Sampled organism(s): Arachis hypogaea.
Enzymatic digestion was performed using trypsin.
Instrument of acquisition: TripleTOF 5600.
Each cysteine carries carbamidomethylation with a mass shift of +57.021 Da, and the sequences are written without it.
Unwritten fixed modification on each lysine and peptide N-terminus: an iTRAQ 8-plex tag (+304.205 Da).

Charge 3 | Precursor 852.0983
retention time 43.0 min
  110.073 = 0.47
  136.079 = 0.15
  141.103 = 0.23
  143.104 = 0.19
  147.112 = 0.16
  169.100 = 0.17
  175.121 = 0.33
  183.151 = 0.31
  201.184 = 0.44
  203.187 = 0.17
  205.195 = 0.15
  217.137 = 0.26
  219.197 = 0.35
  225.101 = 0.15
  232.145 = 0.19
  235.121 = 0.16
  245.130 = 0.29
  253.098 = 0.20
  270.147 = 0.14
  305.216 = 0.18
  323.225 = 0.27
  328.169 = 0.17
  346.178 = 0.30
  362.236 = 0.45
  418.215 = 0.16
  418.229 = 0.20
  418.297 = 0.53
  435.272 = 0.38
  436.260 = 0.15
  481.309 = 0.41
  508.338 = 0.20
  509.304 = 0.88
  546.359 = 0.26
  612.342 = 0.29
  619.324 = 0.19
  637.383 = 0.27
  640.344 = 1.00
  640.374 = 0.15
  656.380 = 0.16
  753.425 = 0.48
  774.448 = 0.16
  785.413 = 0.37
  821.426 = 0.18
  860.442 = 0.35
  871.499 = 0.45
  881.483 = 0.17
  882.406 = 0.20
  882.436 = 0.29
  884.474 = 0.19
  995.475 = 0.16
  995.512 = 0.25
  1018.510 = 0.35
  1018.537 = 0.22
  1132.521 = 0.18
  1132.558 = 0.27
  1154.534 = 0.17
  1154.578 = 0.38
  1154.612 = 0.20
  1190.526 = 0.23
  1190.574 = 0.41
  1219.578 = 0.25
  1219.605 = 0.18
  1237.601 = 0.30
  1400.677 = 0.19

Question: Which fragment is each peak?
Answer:
y1: 175.121
y2: 232.145
b1: 362.236
y3: 418.215
a2: 481.309
b2: 509.304
a3: 612.342
b3: 640.344
b4: 753.425
y7-H2O: 785.413
y8: 860.442
b5: 881.483
y10: 1018.510
b8: 1154.578
y12: 1190.574
y14: 1400.677

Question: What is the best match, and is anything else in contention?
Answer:
1. GFMIQTGDPLGDGTGGQSIWGR - 99%

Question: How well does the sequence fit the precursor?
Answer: theoretical_mz=852.0936; error=+5.6 ppm.